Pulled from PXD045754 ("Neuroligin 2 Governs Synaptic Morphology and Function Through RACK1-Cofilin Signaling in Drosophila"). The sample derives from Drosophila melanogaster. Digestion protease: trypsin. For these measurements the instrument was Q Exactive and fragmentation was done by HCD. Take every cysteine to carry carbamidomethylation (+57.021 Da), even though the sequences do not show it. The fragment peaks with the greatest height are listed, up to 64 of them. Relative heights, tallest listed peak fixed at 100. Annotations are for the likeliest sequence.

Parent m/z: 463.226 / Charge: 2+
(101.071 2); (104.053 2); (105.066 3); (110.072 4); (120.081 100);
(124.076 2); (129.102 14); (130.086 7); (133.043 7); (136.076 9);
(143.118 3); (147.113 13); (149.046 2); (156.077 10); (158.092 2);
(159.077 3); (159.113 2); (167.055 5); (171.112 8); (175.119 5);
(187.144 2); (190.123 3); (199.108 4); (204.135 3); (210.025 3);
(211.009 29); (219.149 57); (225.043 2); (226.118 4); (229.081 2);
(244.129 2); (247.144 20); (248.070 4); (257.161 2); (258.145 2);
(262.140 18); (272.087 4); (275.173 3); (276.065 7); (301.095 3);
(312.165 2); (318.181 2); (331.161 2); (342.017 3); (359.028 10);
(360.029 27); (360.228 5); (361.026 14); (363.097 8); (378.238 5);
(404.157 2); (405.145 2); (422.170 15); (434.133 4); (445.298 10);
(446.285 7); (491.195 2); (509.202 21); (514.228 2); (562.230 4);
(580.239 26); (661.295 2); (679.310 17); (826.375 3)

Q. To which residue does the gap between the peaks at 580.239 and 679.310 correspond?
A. Spacing 99.071 -> valine (V), residue mass 99.068.

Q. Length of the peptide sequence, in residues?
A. Residue count: 8.

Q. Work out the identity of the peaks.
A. imm. F 120.081; a2 219.149; y5 580.239; y4 509.202; b2 247.144; y2 262.140; y6 679.310; y3 422.170; y1-H2O 129.102; y1 147.113; internal VA 171.112; internal SCD 363.097; imm. C(cam) 133.043; internal CD 276.065; y1-NH3 130.086; internal ASCD 434.133; internal SC 248.070; y5-H2O 562.230; internal VA-CO 143.118; internal AS 159.077; y7 826.375; y2-H2O 244.129; internal VAS 258.145; y3-H2O 404.157; y3-NH3 405.145; y4-H2O 491.195; y6-H2O 661.295; internal FVA 318.181

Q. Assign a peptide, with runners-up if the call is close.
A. VFVASCDK - 99%

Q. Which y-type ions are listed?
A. y1, y2, y3, y4, y5, y6 and y7.

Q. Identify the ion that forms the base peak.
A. Ion: imm. F. m/z: 120.081. Corresponds to the immonium ion of phenylalanine.

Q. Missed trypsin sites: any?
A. No missed cleavages.